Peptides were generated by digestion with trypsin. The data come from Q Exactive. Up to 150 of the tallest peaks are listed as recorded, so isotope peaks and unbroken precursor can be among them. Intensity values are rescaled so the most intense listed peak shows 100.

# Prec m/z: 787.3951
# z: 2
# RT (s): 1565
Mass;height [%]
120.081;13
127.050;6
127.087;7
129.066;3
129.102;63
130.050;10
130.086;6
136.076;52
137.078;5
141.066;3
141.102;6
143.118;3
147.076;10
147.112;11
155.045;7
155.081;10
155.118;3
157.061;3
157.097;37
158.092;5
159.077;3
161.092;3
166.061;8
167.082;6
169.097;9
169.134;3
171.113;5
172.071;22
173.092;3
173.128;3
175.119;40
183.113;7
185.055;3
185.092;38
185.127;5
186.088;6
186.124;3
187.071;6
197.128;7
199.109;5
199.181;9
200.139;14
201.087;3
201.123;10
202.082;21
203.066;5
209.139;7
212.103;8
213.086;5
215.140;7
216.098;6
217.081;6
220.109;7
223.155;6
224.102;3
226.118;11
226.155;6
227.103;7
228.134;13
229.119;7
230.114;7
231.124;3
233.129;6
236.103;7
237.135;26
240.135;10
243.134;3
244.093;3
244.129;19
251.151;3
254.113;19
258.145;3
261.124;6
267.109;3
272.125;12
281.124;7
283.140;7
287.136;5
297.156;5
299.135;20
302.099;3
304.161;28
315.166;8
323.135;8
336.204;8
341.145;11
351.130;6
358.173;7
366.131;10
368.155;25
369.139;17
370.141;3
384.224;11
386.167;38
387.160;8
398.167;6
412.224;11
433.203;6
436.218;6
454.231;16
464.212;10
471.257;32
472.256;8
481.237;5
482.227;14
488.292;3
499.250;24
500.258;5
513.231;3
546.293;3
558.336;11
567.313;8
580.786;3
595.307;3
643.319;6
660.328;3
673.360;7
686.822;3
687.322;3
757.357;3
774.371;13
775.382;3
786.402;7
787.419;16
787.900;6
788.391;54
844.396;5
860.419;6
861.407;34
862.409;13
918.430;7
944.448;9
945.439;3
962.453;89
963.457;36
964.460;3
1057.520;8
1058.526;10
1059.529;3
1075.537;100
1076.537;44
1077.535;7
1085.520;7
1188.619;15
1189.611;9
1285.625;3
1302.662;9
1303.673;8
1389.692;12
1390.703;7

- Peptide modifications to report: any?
  Negative.

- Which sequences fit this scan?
  SPSNIITSNNLEER, probability 0.99

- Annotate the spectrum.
  157.097 [a2], 158.092 [y1-NH3], 167.082 [b2-H2O], 175.119 [y1], 185.092 [b2], 197.128 [IT-H2O internal], 200.139 [NI-CO internal], 202.082 [SN internal], 215.140 [IT internal], 228.134 [NI internal], 243.134 [LE internal], 244.129 [a3], 254.113 [b3-H2O], 272.125 [b3], 281.124 [PSN-H2O internal], 287.136 [y2-NH3], 297.156 [SNI-H2O internal], 299.135 [PSN internal], 304.161 [y2], 315.166 [SNI internal], 358.173 [a4], 368.155 [b4-H2O], 369.139 [b4-NH3], 370.141 [b4-NH3 isotope], 386.167 [b4], 433.203 [y3], 471.257 [a5], 472.256 [a5 isotope], 481.237 [b5-H2O], 482.227 [b5-NH3], 499.250 [b5], 500.258 [b5 isotope], 546.293 [y4], 595.307 [b6-NH3], 643.319 [y11-NH3²⁺], 660.328 [y5], 774.371 [y6], 861.407 [y7], 862.409 [y7 isotope], 944.448 [y8-H2O], 962.453 [y8], 963.457 [y8 isotope], 964.460 [y8 2nd isotope], 1057.520 [y9-H2O], 1058.526 [y9-H2O isotope], 1059.529 [y9-H2O 2nd isotope], 1075.537 [y9], 1076.537 [y9 isotope], 1077.535 [y9 2nd isotope], 1188.619 [y10], 1285.625 [y11-NH3], 1302.662 [y11], 1303.673 [y11 isotope], 1389.692 [y12], 1390.703 [y12 isotope]